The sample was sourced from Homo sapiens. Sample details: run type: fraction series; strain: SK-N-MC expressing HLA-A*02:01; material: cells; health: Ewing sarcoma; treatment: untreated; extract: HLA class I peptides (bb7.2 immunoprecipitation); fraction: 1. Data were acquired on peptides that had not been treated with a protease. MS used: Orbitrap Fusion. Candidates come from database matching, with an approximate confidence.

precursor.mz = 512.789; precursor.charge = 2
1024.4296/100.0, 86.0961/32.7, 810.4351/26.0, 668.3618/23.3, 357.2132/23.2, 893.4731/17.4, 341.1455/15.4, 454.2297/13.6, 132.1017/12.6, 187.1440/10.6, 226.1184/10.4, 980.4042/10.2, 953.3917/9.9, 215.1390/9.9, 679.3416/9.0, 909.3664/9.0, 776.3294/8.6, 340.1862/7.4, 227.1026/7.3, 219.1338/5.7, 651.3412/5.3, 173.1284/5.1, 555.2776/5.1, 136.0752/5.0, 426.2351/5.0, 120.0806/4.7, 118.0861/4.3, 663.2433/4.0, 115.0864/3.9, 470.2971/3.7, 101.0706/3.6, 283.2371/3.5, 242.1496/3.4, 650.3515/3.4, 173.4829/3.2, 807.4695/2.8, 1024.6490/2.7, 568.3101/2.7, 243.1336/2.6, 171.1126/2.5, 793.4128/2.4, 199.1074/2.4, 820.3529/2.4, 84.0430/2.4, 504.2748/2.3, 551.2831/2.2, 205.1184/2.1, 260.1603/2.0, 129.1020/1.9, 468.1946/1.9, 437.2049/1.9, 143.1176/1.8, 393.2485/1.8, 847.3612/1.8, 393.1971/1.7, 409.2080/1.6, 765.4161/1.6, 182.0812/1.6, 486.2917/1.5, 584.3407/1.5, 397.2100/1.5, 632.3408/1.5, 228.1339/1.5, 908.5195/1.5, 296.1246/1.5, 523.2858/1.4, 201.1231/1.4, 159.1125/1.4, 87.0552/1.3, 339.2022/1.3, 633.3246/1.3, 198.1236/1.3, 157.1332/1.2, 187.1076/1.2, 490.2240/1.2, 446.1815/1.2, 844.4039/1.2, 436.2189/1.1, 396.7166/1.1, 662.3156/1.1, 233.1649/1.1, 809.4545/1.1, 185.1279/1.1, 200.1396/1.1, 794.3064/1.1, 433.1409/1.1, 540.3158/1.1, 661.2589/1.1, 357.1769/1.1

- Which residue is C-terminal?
  Leucine or isoleucine, L/I.

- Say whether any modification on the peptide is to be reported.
  No, nothing to report.

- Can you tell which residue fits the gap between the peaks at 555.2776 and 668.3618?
  Gap of 113.0842 observed, consistent with residue mass 113.0841 for leucine or isoleucine (L/I).

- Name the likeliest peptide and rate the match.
  ITPENLPQI (0.99)

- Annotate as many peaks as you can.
  132.10 y1, 260.16 y2, 357.21 y3, 470.30 y4, 584.34 y5, 810.44 y7, 215.14 b2, 555.28 b5, 668.36 b6, 765.42 b7, 893.47 b8, 242.15 y2-18, 243.13 y2-17, 339.20 y3-18, 340.19 y3-17, 793.41 y7-17, 650.35 b6-18, 651.34 b6-17, 187.14 a2, 504.27 parent-17(2+), 341.15 int. PEN, 357.18 int. ENL, 454.23 int. PENL, 551.28 int. PENLP, 679.34 int. PENLPQ, 84.04 immonium E-18, 86.10 immonium L/I, 87.06 immonium N, 101.07 immonium Q

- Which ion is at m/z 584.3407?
  m/z 584.3407 represents y5, namely the last 5 residues (NLPQI), charge 1+.